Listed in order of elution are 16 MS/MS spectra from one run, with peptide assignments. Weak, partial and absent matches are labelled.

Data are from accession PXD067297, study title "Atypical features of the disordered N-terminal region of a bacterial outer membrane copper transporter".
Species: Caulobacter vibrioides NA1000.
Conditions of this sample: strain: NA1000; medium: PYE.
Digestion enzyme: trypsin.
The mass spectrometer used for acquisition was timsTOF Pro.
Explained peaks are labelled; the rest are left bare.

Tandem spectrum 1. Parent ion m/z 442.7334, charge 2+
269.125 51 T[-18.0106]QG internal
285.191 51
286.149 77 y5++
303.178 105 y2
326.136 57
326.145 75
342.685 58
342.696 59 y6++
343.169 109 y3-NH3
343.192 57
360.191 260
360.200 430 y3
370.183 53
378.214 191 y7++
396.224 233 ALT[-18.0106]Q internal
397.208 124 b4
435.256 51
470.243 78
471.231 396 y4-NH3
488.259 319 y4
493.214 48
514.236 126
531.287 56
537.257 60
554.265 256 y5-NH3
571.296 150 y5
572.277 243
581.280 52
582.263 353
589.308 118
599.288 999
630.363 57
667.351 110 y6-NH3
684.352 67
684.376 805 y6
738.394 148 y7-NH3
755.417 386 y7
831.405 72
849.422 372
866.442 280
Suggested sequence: EALT[-18.0106]QGQR
Match confidence: 85%
Also possible: other (15%)
Calculated mass: 883.4512 Da | Share of listed intensity explained: 52% | Backbone bonds with an ion: 6 of 7 | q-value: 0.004 | Stretches of unproven order: Q7-R8

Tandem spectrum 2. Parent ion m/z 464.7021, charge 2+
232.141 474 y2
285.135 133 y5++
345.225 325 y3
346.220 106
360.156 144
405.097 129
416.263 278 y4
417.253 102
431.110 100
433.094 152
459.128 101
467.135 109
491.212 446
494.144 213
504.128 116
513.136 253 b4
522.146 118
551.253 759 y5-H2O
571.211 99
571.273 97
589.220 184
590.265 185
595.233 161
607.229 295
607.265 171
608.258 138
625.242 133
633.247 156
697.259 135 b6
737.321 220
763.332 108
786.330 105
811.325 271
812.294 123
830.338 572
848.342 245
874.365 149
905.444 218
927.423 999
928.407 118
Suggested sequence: EETEAIGR plus an aluminium ion in place of three protons (+23.958 Da), site not determined
Match confidence: 90%

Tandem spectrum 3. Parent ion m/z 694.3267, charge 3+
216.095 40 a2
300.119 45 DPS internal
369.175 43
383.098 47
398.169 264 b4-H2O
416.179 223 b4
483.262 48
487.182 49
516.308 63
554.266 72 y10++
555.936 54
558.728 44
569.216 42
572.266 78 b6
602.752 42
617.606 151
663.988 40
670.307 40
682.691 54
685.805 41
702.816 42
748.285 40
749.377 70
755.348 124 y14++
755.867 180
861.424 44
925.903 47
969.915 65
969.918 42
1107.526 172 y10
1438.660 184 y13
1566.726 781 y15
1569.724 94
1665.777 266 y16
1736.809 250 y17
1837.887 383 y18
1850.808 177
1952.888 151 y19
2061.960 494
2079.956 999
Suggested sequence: [+57.0215]-ADTAVGATTEPEHGGDPSRR
Match confidence: 25%
Also possible: AD[+57.0215]TAVGATTEPEHGGDPSRR (10%); other (65%)
The fragments leave the site open.

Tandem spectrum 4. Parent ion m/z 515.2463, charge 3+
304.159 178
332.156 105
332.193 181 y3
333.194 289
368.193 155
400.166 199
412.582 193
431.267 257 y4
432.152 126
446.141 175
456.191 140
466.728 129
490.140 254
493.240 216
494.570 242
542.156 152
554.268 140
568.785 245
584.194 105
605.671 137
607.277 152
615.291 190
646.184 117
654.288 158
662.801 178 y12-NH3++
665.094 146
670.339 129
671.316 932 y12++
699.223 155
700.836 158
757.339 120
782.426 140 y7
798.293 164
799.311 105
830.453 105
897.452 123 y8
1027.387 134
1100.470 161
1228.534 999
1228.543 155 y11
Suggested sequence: TTIDESDHDVVQGK
Match confidence: 80%
Also possible: other (20%)

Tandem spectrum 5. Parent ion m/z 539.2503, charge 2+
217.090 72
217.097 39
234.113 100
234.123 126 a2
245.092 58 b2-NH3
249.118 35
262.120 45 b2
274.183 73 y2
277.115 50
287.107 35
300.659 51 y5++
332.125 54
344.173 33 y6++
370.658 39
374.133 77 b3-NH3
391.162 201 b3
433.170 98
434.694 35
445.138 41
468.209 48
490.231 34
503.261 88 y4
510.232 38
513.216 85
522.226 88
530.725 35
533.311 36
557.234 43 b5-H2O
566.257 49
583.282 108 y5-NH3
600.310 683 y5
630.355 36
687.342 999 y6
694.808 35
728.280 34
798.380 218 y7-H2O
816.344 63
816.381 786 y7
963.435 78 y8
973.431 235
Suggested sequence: NFESPDNVR
Match confidence: 99%
Calculated mass: 1076.4887 Da | Share of listed intensity explained: 72% | Backbone bonds with an ion: 6 of 8 | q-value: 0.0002 | Cleavage: one end was not made by the enzyme | Stretches of unproven order: D6-N7, V8-R9

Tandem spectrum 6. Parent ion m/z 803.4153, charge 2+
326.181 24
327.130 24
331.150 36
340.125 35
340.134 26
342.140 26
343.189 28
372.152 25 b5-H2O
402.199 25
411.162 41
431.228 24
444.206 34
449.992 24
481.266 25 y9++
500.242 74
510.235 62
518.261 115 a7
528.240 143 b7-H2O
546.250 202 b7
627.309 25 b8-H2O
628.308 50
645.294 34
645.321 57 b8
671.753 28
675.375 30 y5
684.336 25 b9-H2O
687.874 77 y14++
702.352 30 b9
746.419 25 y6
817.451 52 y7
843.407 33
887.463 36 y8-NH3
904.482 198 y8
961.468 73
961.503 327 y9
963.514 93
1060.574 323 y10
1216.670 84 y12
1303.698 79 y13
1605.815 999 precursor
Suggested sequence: SGSASGVVGSAADSLK[+57.0215]R
Match confidence: 65%
Also possible: other (35%)

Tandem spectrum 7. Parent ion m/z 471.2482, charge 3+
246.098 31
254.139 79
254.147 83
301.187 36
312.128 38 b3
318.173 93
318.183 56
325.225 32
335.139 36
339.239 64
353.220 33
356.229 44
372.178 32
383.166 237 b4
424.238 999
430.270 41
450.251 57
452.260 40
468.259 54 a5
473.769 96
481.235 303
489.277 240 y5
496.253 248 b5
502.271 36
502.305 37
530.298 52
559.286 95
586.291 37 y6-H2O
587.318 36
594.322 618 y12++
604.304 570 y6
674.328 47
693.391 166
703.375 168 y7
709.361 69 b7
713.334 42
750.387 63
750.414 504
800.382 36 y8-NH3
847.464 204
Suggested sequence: HSSALVNVN[+0.9840]GSIGR
Match confidence: 99%
Calculated mass: 1410.7215 Da | Share of listed intensity explained: 40% | Backbone bonds with an ion: 7 of 13 | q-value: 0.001 | Stretches of unproven order: H1-S2, V6-N7, G10-R14

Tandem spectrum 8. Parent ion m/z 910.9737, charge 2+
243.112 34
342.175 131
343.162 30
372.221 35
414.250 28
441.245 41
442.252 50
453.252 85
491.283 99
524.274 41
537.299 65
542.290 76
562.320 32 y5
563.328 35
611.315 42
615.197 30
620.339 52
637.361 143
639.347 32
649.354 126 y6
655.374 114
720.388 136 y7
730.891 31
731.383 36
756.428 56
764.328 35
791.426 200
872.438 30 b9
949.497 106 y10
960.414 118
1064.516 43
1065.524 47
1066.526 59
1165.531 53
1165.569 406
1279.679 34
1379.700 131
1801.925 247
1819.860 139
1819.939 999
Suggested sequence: TSAQGAKQ[+0.9840]VAASASTARSK
Match confidence: 30%
Also possible: TSAQ[+0.9840]GAKQVAASASTARSK (25%); other (45%)
The fragments leave the site open.

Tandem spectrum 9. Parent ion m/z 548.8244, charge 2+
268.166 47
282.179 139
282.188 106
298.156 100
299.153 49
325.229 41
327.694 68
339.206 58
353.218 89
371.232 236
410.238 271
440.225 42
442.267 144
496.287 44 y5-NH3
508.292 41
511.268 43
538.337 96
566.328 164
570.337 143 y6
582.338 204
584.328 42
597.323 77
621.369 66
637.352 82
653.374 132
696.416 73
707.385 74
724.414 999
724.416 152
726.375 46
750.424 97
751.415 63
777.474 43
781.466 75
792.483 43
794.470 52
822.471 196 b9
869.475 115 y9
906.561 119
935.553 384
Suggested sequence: LLGELGPAAVR via the M+1 peak
Match confidence: 50%
Also possible: other (50%)

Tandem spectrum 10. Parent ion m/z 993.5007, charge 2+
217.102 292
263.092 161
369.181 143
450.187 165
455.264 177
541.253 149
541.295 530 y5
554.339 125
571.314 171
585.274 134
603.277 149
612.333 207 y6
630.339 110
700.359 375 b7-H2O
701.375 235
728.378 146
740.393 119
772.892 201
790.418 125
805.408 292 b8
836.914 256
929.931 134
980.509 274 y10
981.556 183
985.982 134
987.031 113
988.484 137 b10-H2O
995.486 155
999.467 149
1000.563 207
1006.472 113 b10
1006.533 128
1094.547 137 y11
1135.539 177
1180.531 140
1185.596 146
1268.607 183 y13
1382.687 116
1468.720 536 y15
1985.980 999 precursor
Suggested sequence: FDALASLSSNPEAAAPAEPK
Match confidence: 85%
Also possible: other (15%)
Calculated mass: 1984.9742 Da | Share of listed intensity explained: 45% | Backbone bonds with an ion: 7 of 19 | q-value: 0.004 | Cleavage: one end was not made by the enzyme | Stretches of unproven order: F1-A5, S6-L7, P11-A14, P16-K20

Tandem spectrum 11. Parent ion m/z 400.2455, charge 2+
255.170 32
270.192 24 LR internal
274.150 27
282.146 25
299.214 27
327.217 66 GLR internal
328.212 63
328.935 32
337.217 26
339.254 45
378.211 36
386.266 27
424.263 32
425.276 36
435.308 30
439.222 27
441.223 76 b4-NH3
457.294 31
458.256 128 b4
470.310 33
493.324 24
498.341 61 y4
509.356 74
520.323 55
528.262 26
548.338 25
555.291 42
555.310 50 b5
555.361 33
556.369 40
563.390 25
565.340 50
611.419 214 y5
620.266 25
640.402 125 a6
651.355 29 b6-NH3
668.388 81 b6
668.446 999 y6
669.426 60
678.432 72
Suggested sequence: MGLRPIL
Match confidence: 99%
Calculated mass: 798.4786 Da | Share of listed intensity explained: 63% | Backbone bonds with an ion: 6 of 6 | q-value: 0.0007 | Cleavage: one end was not made by the enzyme | Stretches of unproven order: none

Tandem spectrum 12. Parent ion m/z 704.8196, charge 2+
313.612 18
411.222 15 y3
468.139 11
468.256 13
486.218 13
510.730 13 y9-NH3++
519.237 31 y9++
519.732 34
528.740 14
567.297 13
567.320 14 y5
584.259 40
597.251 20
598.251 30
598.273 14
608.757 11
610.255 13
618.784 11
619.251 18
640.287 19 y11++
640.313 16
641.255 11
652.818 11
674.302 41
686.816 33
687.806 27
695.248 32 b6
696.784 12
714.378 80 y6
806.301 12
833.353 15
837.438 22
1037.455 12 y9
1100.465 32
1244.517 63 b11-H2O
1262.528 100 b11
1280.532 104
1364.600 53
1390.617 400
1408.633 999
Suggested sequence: ELEGLDFGVTYK plus a calcium ion in place of two protons (+37.947 Da), site not determined
Match confidence: 90%

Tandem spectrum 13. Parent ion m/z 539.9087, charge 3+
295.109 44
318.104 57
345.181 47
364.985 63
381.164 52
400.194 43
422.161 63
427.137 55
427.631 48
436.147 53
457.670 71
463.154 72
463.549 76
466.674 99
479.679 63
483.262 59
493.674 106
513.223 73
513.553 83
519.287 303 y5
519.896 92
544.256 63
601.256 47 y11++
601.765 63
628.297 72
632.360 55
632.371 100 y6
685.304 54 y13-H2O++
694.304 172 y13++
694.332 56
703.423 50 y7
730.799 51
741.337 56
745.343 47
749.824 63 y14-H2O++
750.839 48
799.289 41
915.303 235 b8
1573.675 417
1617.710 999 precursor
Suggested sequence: TESVDVMDALGSSIR with a calcium ion in place of two protons (+37.947 Da) (unlocalised)
Match confidence: 40%
Also possible: other (60%)

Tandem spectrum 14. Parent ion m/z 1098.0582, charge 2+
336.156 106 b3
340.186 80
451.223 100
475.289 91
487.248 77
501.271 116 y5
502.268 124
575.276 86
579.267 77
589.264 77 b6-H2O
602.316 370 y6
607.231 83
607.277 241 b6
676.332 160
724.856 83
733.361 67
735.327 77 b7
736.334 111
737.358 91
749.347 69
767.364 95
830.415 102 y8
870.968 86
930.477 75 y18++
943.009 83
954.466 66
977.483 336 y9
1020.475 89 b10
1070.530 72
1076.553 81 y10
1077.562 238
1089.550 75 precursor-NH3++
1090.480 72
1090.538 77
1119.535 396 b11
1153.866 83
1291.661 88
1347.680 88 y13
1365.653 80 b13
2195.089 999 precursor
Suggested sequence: TAYAAEQLGDVVFVETPEAGK
Match confidence: 90%
Calculated mass: 2194.0794 Da | Share of listed intensity explained: 59% | Backbone bonds with an ion: 10 of 20 | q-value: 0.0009 | Cleavage: one end was not made by the enzyme | Stretches of unproven order: T1-Y3, A4-E6, G9-D10, V14-E15, P17-K21

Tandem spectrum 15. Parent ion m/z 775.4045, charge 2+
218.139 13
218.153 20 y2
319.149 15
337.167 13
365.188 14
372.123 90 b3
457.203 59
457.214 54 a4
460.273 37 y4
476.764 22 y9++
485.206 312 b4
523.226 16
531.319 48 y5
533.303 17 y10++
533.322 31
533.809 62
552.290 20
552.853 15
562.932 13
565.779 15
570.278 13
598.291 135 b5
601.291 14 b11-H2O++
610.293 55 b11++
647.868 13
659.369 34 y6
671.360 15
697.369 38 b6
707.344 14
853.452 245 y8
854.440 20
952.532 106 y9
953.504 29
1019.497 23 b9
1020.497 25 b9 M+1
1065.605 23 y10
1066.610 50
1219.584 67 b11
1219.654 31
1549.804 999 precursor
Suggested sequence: C[+39.9949]IDLLVGHQAEIAK
Match confidence: 70%
Also possible: other (30%)

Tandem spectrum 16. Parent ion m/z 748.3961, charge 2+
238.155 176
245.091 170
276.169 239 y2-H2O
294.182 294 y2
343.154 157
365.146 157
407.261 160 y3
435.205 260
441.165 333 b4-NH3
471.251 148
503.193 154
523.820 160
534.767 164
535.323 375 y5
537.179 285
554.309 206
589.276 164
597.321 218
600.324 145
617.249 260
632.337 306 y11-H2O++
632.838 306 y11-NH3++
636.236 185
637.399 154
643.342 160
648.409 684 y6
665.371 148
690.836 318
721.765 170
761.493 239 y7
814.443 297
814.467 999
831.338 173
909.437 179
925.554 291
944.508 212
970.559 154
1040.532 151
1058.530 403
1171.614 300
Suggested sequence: VDQDNYIIGALFK
Match confidence: 80%
Also possible: other (20%)